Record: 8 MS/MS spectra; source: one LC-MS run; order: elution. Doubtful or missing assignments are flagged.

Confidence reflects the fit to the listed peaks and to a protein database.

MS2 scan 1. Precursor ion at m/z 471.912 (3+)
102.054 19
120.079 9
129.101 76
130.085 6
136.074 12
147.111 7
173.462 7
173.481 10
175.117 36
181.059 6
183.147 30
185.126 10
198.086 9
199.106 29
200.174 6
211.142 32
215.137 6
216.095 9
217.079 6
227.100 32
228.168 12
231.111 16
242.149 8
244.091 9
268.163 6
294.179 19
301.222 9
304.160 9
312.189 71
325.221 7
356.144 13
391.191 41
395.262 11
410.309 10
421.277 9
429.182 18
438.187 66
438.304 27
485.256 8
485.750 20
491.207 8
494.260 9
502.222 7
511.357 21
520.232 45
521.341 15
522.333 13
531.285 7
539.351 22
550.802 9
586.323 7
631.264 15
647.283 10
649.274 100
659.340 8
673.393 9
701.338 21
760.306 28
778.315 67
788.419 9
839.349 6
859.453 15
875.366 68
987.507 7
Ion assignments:
102.054 → imm. E
175.117 → y1
199.106 → internal TP
200.174 → a2
211.142 → b2-NH3
215.137 → internal LT
217.079 → internal ES
227.100 → internal PE
228.168 → b2
294.179 → internal PLT-H2O
304.160 → y2
312.189 → internal PLT
325.221 → b3
356.144 → internal PEE
391.191 → y3
410.309 → a4
421.277 → b4-NH3
429.182 → y7-H2O 2+
438.187 → y7 2+
438.304 → b4
502.222 → y4-H2O
511.357 → a5
520.232 → y4
521.341 → b5-H2O
539.351 → b5
631.264 → y5-H2O
649.274 → y5
760.306 → y6-H2O
778.315 → y6
875.366 → y7
First choice: KVPLTPEEESER (99%)
Calculated mass: 1412.7147 Da; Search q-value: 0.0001

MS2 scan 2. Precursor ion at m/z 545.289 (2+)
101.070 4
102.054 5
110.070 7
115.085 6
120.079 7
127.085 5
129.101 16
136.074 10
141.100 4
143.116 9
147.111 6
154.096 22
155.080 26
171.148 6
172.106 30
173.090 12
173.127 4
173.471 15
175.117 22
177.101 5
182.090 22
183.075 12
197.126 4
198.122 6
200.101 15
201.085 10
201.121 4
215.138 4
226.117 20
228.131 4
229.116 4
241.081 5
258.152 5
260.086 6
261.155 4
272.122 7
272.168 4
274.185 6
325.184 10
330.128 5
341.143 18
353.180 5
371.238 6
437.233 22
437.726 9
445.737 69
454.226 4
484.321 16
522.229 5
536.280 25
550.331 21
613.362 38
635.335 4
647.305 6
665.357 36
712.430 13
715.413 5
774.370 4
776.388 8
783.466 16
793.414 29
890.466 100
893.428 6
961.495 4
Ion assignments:
101.070 → a1
136.074 → imm. Y
172.106 → a2
175.117 → y1
182.090 → b2-H2O
183.075 → b2-NH3
198.122 → internal PQ-CO
200.101 → b2
201.121 → internal DI-CO
226.117 → internal PQ
229.116 → internal DI
274.185 → y2
341.143 → internal PQD
445.737 → y7 2+
454.226 → internal PQDI
522.229 → b5-H2O
536.280 → precursor-H2O 2+
550.331 → y4
665.357 → y5
776.388 → y6-NH3
793.414 → y6
890.466 → y7
961.495 → y8
First choice: QAPQDIYVR (99%)
Calculated mass: 1088.5615 Da; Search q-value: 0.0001

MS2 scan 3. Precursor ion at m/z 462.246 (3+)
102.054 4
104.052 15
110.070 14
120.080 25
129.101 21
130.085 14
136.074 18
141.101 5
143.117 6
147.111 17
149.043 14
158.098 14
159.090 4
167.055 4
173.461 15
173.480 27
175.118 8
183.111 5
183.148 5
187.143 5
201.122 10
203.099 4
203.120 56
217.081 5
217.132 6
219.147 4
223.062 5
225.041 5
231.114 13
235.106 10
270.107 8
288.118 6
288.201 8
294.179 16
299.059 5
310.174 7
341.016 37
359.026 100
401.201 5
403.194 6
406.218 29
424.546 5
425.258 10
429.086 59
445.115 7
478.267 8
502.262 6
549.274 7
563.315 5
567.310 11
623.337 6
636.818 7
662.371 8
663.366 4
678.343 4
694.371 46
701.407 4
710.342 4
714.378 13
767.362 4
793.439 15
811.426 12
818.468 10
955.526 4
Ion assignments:
102.054 → imm. E
110.070 → imm. H
136.074 → imm. Y
175.118 → y1
183.148 → a2
288.201 → y2
424.546 → y11 3+
425.258 → y3
549.274 → b10 2+
701.407 → y5
First choice: LPAGTEDYIHIR (70%) or MVIGRAFNAMFK (5%)
The fragments do not clearly separate these candidates.

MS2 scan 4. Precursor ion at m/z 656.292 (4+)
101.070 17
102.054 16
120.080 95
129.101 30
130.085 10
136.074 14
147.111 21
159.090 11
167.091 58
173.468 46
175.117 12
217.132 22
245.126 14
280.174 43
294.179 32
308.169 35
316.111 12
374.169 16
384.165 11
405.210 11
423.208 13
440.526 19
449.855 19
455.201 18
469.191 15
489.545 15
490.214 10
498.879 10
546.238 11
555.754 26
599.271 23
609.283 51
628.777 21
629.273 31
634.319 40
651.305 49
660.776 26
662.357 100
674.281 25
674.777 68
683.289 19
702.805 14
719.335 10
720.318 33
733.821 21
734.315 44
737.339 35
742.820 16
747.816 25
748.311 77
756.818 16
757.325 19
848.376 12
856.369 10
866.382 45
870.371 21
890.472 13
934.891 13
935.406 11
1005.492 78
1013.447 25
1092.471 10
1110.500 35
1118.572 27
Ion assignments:
101.070 → a1
102.054 → imm. E
120.080 → imm. F
129.101 → y1-H2O
130.085 → y1-NH3
147.111 → y1
159.090 → imm. W
217.132 → internal FP-CO
245.126 → internal FP
294.179 → y2
316.111 → internal GEE
374.169 → internal PFE
405.210 → y3-H2O
423.208 → internal EHR
555.754 → y9 2+
609.283 → y5
629.273 → b16 3+
674.281 → b12-H2O 2+
674.777 → b12-NH3 2+
683.289 → b12 2+
719.335 → y6-H2O
720.318 → y6-NH3
737.339 → y6
747.816 → b13-H2O 2+
748.311 → b13-NH3 2+
756.818 → b13 2+
757.325 → b13 2+ iso1
848.376 → y7-H2O
866.382 → y7
870.371 → b15-NH3 2+
934.891 → b16-NH3 2+
1013.447 → y8
1110.500 → y9
First choice: QGGWGAEHREPC[+57.0215]FPFEQGEEFK (90%)
Calculated mass: 2621.1394 Da; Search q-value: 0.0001

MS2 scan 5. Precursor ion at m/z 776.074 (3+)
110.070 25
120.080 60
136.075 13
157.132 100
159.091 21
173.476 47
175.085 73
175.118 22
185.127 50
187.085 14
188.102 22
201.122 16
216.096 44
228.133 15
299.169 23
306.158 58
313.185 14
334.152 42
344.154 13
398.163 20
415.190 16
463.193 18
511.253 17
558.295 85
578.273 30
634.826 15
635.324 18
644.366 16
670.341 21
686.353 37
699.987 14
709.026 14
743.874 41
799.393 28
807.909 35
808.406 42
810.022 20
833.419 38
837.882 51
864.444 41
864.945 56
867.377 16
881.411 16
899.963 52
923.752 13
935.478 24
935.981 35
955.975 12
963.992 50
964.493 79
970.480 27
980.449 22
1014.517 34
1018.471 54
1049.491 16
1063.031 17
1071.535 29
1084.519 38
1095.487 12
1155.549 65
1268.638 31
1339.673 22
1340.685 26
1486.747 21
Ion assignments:
110.070 → imm. H
120.080 → imm. F
157.132 → a2
175.118 → y1
185.127 → b2
188.102 → internal NT-CO
216.096 → internal NT
228.133 → internal LN
299.169 → b3
313.185 → internal ALQ
344.154 → internal NTGA
558.295 → y6
634.826 → y12 2+
635.324 → y12 2+ iso1
670.341 → y13 2+
686.353 → y7
743.874 → y14 2+
799.393 → y15-NH3 2+
807.909 → y15 2+
808.406 → y15 2+ iso1
833.419 → y8
864.444 → y16 2+
864.945 → y16 2+ iso1
899.963 → y17 2+
935.478 → y18 2+
935.981 → y18 2+ iso1
963.992 → y19 2+
964.493 → y19 2+ iso1
970.480 → y9
1014.517 → y20 2+
1063.031 → y21-NH3 2+
1071.535 → y21 2+
1084.519 → y10
1155.549 → y11
1268.638 → y12
1339.673 → y13
1340.685 → y13 iso1
1486.747 → y14
First choice: ALNTGAALQFALANHFQPAAGSR (99%)
Calculated mass: 2325.1978 Da; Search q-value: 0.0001

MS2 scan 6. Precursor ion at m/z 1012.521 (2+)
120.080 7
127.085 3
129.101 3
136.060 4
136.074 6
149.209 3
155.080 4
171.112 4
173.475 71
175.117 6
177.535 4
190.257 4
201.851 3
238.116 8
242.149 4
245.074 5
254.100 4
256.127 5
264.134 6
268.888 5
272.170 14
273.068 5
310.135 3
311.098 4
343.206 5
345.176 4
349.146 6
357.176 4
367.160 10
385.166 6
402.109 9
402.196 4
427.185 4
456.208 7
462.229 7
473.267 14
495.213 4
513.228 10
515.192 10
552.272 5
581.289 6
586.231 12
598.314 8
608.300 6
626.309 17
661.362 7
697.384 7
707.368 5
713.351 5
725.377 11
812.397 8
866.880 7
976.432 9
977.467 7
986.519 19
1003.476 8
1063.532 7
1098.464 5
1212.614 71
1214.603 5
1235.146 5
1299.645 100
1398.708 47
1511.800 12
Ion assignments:
120.080 → imm. F
127.085 → a2
155.080 → b2
175.117 → y1
238.116 → b3-H2O
242.149 → internal QL
256.127 → b3
272.170 → y2
357.176 → a4
367.160 → b4-H2O
385.166 → b4
456.208 → internal PTEQ
495.213 → b5-H2O
513.228 → b5
598.314 → a6
608.300 → b6-H2O
626.309 → b6
661.362 → y5
697.384 → a7
707.368 → b7-H2O
725.377 → b7
812.397 → b8
986.519 → y8
1212.614 → y10
1299.645 → y11
1398.708 → y12
1511.800 → y13
First choice: GPTEQLVSPEPEVFEIPR (99%)
Calculated mass: 2023.0262 Da; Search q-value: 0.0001

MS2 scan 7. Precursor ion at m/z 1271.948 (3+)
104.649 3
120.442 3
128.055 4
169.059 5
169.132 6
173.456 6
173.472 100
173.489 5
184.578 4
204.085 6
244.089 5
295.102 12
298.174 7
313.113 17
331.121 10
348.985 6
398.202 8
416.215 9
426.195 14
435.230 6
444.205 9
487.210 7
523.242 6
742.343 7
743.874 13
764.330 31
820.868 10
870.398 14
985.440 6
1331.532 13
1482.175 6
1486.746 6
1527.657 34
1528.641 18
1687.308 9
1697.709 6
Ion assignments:
169.059 → b2-H2O
244.089 → b3
298.174 → internal SIP
313.113 → b4-H2O
331.121 → b4
426.195 → b5-H2O
444.205 → b5
523.242 → b6-H2O
742.343 → y6
764.330 → y15 2+
820.868 → y16 2+
870.398 → y8
1331.532 → y13
1527.657 → y15
First choice: EGGSIPVTLTFQEATGQNVMLLPVGSSDDGAHSQNEK (90%)
Calculated mass: 3812.8163 Da; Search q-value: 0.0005

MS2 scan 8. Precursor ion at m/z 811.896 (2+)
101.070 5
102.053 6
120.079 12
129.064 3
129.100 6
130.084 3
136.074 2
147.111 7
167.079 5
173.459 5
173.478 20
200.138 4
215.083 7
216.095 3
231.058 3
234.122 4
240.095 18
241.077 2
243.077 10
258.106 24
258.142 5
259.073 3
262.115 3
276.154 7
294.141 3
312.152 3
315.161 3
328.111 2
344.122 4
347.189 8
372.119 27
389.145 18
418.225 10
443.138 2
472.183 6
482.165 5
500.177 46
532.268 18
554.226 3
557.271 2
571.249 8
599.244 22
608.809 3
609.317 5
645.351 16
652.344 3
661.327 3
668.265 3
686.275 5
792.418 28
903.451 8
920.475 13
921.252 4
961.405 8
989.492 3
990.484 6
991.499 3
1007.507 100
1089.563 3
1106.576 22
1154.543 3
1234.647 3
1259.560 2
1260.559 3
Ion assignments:
101.070 → a1
102.053 → imm. E
120.079 → imm. F
129.100 → y1-H2O
130.084 → y1-NH3
147.111 → y1
216.095 → internal SQ
240.095 → internal EQ-H2O
243.077 → b2-NH3
258.106 → internal EQ
258.142 → y2-H2O
276.154 → y2
315.161 → internal QVS
347.189 → y3
372.119 → b3-NH3
389.145 → b3
418.225 → y4
500.177 → b4-NH3
532.268 → y5
599.244 → b5-NH3
608.809 → y11-H2O 2+
645.351 → y6
686.275 → b6-NH3
792.418 → y7
903.451 → y8-NH3
920.475 → y8
961.405 → b8-NH3
989.492 → y9-H2O
990.484 → y9-NH3
1007.507 → y9
1106.576 → y10
1259.560 → b11-NH3
1260.559 → b11-NH3 iso1
First choice: QMEQVSQFLNAAEK (95%)
Calculated mass: 1621.7770 Da; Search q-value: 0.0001

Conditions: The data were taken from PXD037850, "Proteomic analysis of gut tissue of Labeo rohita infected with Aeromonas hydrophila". Organism(s): Labeo rohita. Experimental condition: material: intestine tissue; treatment: vehicle (PBS injection); time: 48 hours post infection. Protein digestion was performed with trypsin. Mass spectrometer: Orbitrap Fusion. Fragmentation method: HCD.